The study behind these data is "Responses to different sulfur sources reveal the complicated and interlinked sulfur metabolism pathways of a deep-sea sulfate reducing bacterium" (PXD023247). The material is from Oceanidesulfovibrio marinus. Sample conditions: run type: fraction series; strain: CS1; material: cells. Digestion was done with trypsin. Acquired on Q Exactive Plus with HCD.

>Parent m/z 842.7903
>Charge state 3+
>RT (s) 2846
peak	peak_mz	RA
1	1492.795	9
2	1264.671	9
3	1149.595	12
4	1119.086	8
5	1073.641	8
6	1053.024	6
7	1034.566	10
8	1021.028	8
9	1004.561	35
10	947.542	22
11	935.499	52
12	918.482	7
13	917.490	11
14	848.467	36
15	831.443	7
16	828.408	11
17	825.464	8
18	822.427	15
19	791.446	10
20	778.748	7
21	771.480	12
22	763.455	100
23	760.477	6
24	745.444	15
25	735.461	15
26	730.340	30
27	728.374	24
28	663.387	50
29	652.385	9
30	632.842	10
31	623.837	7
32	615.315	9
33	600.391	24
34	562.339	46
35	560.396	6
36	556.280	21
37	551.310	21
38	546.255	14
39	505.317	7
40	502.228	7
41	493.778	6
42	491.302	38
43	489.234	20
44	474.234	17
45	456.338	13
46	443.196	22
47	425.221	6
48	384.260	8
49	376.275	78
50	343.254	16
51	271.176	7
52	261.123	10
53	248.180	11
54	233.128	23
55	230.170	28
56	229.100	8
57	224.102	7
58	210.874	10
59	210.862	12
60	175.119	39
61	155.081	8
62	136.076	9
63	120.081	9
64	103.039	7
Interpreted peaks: 376.275 y_1, 491.302 y_2, 562.339 y_3, 663.387 y_4, 791.446 y_5, 848.467 y_6, 935.499 y_7, 1034.566 y_8, 1149.595 y_9, 343.254 b_1, 456.338 b_2, 600.391 b_4, 763.455 b_5, 947.542 b_7, 1004.561 b_8, 1264.671 b_10, 1492.795 b_12, 831.443 y_6-NH3, 917.490 y_7-H2O, 745.444 b_5-H2O, 735.461 a_5, 155.081 int GP, 233.128 int YP-CO, 261.123 int YP, 489.234 int PYLD, 502.228 int PSGPY, 615.315 int PSGPYL, 136.076 Y immonium, 230.170 intact tag
Peptide call: [TMT6plex]-ILGSYPSGPYLDVSGQTADK[TMT6plex]
ID confidence: very high
Alternative assignments: none
Modified residues: a TMT 6/10/11-plex tag on the N-terminus and a TMT 6/10/11-plex tag on K20
Formula: C108[13C]8H182N24[15N]2O36
Cleavages seen: 16 of 19
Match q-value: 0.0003
Neutral mass: 2525.349 Da
Stretches of unproven order: G3-S4, P6-S7, P9-Y10